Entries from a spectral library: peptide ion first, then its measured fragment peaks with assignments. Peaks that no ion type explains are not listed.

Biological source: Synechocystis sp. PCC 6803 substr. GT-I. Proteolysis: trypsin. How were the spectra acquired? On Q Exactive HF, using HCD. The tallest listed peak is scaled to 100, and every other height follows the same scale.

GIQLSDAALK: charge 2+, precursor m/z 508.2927
845.472; 11 [y8]
828.446; 10 [y8-NH3]
827.463; 3 [y8-H2O]
717.414; 28 [y7]
604.330; 37 [y6]
517.298; 8 [y5]
499.288; 3 [b5]
414.234; 42 [y8-H2O^2]
402.271; 14 [y4]
345.140; 8 [internal SDAA]
331.234; 8 [y3]
302.669; 4 [y6^2]
299.171; 22 [b3]
274.103; 3 [internal SDA]
260.197; 10 [y2]
242.150; 5 [internal IQ]
214.155; 7 [internal IQ-CO]
171.113; 28 [b2]
147.113; 13 [y1]
143.118; 100 [a2]
130.086; 4 [y1-NH3]
129.102; 6 [y1-H2O]
101.071; 45 [immonium Q]
86.097; 25 [immonium L/I]
84.081; 3 [immonium K-NH3]
84.045; 14 [immonium Q-NH3]
Match probability: 99%